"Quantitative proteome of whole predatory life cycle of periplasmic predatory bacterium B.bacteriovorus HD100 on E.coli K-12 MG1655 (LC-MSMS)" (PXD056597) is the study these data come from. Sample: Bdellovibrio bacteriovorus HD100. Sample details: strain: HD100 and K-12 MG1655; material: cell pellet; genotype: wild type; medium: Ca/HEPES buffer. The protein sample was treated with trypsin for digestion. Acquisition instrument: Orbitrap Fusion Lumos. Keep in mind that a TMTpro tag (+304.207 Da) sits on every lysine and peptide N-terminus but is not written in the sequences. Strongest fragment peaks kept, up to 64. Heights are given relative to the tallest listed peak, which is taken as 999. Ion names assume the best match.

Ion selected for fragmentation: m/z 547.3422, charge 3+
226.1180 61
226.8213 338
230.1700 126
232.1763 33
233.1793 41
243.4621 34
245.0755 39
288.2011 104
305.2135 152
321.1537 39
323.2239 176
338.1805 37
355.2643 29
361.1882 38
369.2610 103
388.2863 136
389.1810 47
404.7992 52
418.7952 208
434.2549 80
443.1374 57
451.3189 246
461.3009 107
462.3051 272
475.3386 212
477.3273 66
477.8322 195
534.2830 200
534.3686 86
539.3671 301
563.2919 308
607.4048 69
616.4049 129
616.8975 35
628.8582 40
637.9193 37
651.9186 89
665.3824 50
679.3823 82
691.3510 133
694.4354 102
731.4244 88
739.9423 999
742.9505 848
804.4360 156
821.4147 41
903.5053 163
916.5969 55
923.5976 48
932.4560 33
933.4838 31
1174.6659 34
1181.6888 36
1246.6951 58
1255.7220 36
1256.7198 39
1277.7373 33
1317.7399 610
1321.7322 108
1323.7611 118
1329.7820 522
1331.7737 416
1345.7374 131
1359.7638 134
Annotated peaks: 338.1805: y2+ +YR | 563.2919: y5+ +PGA | 691.3510: y6+ +Q | 804.4360: y7+ +L | 903.5053: y8+ +V | 369.2610: b1++ +K | 418.7952: b2++ +V | 475.3386: b3++ +L | 539.3671: b4++ +Q | 616.4049: b6++ +PG | 651.9186: b7++ +A | 321.1537: y2-NH3+ | 607.4048: b6-H2O++ | 226.1180: int. PGA | 389.1810: int. PGAY | 305.2135: whole tag
First choice: KVLQPGAYR (secure, 99%)
Modified residues: only the fixed ones
Chemical formula: C63[13C]14H128N16[15N]4O18
Monoisotopic mass: 1639.0067 Da
Explained intensity: 23%
Bond coverage: 6 of 8
Organism: Bdellovibrio bacteriovorus